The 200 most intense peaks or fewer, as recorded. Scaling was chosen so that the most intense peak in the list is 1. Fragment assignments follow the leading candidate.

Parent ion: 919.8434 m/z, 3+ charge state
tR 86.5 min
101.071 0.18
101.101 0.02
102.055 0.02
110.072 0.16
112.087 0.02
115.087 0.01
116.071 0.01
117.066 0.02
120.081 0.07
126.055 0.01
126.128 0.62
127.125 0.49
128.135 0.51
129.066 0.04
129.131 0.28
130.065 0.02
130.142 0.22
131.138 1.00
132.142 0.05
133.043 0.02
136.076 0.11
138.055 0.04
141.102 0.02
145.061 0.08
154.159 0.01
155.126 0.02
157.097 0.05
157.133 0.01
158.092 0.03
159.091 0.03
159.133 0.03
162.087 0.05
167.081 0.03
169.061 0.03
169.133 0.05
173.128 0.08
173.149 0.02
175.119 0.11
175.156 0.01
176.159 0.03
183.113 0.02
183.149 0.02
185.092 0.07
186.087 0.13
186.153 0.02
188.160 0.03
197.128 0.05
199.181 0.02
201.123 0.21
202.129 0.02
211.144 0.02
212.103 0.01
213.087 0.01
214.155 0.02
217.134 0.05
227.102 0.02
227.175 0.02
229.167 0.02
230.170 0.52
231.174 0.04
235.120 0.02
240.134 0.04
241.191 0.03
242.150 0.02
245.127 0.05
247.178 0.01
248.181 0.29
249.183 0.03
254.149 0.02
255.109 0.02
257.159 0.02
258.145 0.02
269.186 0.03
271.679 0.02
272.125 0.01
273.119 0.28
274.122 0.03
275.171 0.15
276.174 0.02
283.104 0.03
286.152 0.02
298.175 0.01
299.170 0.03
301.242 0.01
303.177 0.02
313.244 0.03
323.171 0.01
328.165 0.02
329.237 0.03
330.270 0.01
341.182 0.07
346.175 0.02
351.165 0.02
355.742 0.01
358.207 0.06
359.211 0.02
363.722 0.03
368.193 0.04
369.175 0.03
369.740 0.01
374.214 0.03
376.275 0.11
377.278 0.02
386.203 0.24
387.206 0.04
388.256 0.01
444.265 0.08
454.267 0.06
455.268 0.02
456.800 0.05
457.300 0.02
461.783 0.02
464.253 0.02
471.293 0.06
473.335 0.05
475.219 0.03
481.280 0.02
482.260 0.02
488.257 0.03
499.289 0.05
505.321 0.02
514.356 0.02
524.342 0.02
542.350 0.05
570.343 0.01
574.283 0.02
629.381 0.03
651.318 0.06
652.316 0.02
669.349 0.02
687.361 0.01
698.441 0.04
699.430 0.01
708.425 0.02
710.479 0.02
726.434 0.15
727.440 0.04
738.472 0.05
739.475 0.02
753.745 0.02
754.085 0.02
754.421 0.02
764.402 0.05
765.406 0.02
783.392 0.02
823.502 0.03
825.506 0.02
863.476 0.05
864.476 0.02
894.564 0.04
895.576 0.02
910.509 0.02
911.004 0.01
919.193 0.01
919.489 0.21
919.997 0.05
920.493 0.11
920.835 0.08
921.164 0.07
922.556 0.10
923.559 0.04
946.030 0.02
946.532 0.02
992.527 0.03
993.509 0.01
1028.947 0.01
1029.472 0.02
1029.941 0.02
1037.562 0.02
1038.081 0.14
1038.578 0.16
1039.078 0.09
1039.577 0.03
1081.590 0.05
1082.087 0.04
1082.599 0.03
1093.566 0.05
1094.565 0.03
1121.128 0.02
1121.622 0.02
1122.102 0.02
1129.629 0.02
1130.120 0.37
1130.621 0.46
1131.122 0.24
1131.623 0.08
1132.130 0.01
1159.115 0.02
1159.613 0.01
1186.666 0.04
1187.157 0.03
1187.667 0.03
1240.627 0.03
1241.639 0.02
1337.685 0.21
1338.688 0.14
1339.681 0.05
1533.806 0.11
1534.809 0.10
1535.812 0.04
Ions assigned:
175.12	y1+ +R
303.18	y2+ +Q
374.21	y3+ +A
488.26	y4+ +N
651.32	y5+ +Y
764.40	y6+ +L
863.48	y7+ +V
992.53	y8+ +E
1093.57	y9+ +T
1240.63	y10+ +F
1337.69	y11+ +P
669.35	y11++
1533.81	y13+ +PV
946.03	y14++ +K(+229.16)
1038.08	y16++ +PS
1081.59	y17++ +S
1130.12	y18++ +P
1186.67	y19++ +L
201.12	b2+ +LS
258.15	b3+ +G
386.20	b4+ +Q
499.29	b5+ +L
158.09	y1-NH3+
286.15	y2-NH3+
1121.13	y18-H2O++
183.11	b2-H2O+
240.13	b3-H2O+
368.19	b4-H2O+
369.18	b4-NH3+
481.28	b5-H2O+
482.26	b5-NH3+
173.13	a2+
358.21	a4+
471.29	a5+
255.11	internal-SGQ-H2O
272.13	internal-SPS
273.12	internal-SGQ
298.18	internal-LPS
299.17	internal-GQL
328.17	internal-PFT-H2O
346.18	internal-PFT
475.22	internal-PFTE
524.34	internal-PSK(+229.16)-H2O
542.35	internal-PSK(+229.16)
574.28	internal-PFTEV
629.38	internal-SPSK(+229.16)
726.43	internal-PSPSK(+229.16)
738.47	internal-PSK(+229.16)PV
101.07	Imm-Q
102.06	Imm-E
112.09	Imm-R-NH3
120.08	Imm-F
136.08	Imm-Y
230.17	cleaved tag
126.13	reporter ion
127.13	reporter ion
128.14	reporter ion
129.13	reporter ion
130.14	reporter ion
131.14	reporter ion
132.14	reporter ion 13C
202.13	b2+ 13C
231.17	cleaved tag 13C
274.12	internal-SGQ 13C
359.21	a4+ 13C
387.21	b4+ 13C
652.32	y5+ 13C
727.44	internal-PSPSK(+229.16) 13C
739.48	internal-PSK(+229.16)PV 13C
765.41	y6+ 13C
864.48	y7+ 13C
946.53	y14++ 13C
1038.58	y16++ 13C
1039.08	y16++ 13C2
1039.58	y16++ 13C3
1082.09	y17++ 13C
1094.57	y9+ 13C
1121.62	y18-H2O++ 13C
1130.62	y18++ 13C
1131.12	y18++ 13C2
1131.62	y18++ 13C3
1187.16	y19++ 13C
1187.67	y19++ 13C2
1241.64	y10+ 13C
1338.69	y11+ 13C
1339.68	y11+ 13C2
1534.81	y13+ 13C
1535.81	y13+ 13C2
ID: LSGQLPSPSK(+229.16)PVPFTEVLYNAQR
Posterior probability: 99%
Chemical formula: C123[13C]4H202N31[15N]O36; Calculated monoisotopic mass: 2756.5064 Da; Precursor mass error: +0.7 ppm; Share of listed intensity explained: 69%; Cleavages seen: 19 of 22; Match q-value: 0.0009; Organism: Bos taurus; Residues the ladder does not order: L1-S2, P8-S9, P11-V12

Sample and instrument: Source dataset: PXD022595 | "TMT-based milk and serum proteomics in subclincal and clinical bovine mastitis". The biological material was derived from Bos taurus. The sample: material: serum. The proteins were cleaved with trypsin. The spectra were recorded on Q Exactive.